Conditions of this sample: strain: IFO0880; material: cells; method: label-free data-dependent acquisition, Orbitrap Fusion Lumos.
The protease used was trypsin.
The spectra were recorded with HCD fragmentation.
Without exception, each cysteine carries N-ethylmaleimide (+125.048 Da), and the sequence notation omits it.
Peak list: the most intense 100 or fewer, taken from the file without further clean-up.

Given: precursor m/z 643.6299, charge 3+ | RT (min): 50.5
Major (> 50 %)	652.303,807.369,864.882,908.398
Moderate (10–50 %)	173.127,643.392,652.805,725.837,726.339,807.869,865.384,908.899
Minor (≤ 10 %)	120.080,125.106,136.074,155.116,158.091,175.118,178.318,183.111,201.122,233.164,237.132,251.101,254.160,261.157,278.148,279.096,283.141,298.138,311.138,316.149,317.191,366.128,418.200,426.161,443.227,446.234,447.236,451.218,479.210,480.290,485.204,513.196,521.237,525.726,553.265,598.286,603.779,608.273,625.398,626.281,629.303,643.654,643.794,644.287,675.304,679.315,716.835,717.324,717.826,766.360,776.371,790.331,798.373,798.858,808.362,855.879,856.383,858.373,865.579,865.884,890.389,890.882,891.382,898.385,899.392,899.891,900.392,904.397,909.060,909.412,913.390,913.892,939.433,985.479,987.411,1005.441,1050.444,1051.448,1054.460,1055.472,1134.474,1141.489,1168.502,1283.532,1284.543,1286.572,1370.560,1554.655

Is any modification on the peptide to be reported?
No, nothing to report.

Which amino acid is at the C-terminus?
R (arginine).

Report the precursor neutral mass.
Evaluating 3 × (m/z − 1.00728) gives 1927.868 Da.

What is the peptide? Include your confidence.
LSDYFPRPYDNDEAAR [99%]

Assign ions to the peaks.
175.12 → y(1)+ +R
317.19 → y(3)+ +AA
446.23 → y(4)+ +E
675.30 → y(6)+ +ND
790.33 → y(7)+ +D
1050.44 → y(9)+ +PY
525.73 → y(9)++
603.78 → y(10)++ +R
652.30 → y(11)++ +P
725.84 → y(12)++ +F
807.37 → y(13)++ +Y
864.88 → y(14)++ +D
908.40 → y(15)++ +S
201.12 → b(2)+ +LS
316.15 → b(3)+ +D
479.21 → b(4)+ +Y
626.28 → b(5)+ +F
158.09 → y(1)-NH3+
1286.57 → y(11)-NH3+
716.84 → y(12)-H2O++
717.32 → y(12)-NH3++
798.86 → y(13)-NH3++
855.88 → y(14)-H2O++
899.39 → y(15)-H2O++
183.11 → b(2)-H2O+
298.14 → b(3)-H2O+
608.27 → b(5)-H2O+
173.13 → a(2)+
451.22 → a(4)+
598.29 → a(5)+
251.10 → DY-CO internal
254.16 → PR internal
279.10 → DY internal
283.14 → YF-CO internal
311.14 → YF internal
366.13 → SDY internal
513.20 → SDYF internal
629.30 → PRPYD internal
120.08 → imm. F
136.07 → imm. Y
447.24 → y(4)+ isotope
652.81 → y(11)++ isotope
717.83 → y(12)-NH3++ isotope
726.34 → y(12)++ isotope
807.87 → y(13)++ isotope
856.38 → y(14)-H2O++ isotope
865.38 → y(14)++ isotope
865.88 → y(14)++ 2nd isotope
899.89 → y(15)-H2O++ isotope
900.39 → y(15)-H2O++ 2nd isotope
908.90 → y(15)++ isotope
1051.45 → y(9)+ isotope

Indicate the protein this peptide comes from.
quinol--cytochrome-c reductase (RHTO0S_01e16226g, A0A061AGC8, Rhodotorula toruloides), residues 160 to 175; the same sequence is also encoded elsewhere (other genes: 2).